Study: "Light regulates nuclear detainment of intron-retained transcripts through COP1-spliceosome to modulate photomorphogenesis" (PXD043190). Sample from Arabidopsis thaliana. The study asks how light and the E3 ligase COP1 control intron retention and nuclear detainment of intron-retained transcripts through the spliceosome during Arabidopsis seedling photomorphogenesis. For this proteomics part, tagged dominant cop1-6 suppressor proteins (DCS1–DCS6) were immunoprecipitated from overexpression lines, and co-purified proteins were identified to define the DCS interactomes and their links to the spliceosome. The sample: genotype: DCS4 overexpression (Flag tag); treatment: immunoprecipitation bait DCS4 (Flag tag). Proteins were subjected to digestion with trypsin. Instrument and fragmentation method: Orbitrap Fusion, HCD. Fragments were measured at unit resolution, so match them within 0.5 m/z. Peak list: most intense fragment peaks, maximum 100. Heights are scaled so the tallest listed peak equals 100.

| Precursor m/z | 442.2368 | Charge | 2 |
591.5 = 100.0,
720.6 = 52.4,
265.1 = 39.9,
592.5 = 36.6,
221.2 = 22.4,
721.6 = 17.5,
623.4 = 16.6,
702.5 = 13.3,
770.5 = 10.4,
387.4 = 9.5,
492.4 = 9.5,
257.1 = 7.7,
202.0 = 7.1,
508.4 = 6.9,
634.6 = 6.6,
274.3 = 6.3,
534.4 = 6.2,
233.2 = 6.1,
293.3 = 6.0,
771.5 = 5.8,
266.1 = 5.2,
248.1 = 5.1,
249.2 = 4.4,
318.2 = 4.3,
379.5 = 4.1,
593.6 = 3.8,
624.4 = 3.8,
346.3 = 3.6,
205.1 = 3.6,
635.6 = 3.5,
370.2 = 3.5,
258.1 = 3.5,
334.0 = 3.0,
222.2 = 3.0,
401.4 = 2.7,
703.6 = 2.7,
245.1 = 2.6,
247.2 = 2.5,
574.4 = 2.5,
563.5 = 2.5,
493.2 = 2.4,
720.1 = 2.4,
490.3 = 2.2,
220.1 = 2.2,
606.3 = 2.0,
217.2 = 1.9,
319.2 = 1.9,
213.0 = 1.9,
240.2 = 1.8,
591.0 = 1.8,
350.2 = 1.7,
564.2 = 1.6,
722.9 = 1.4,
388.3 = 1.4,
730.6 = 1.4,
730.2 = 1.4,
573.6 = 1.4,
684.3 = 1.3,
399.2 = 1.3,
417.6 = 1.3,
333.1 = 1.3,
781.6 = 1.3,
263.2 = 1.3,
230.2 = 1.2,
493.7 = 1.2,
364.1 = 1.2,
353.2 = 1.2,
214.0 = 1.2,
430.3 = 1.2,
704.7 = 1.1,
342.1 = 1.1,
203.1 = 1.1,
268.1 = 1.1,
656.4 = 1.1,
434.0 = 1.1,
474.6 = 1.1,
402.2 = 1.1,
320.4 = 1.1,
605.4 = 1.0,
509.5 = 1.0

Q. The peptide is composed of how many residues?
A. Length: 7 residues.

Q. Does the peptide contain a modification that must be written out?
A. Nope.

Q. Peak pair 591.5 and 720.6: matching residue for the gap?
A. The gap amounts to 129.1; the matching residue is glutamate (E) at residue mass 129.0.

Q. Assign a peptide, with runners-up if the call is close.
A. YEGFIVR
Confidence: 95%
Also possible: nothing close

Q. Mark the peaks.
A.
a(2)	265.1
y(2)	274.3
b(2)	293.3
y(3)	387.4
y(3) isotope	388.3
y(4)	534.4
y(5)-NH3	574.4
y(5)	591.5
y(5) isotope	592.5
y(6)-H2O	702.5
y(6)-H2O isotope	703.6
y(6)	720.6
y(6) isotope	721.6

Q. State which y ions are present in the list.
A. y2, y3, y4, y5 and y6.

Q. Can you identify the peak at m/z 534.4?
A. m/z: 534.4 | Ion: y(4) | Description: the last 4 residues (FIVR), charge 1+

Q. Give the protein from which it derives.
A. tRNA uridine 5-carboxymethylaminomethyl modification enzyme C-terminal subdomain domain-containing protein (AXX17_At2g08580, A0A178VS88), residues 1014 to 1020; it is shared, with other genes numbering 4.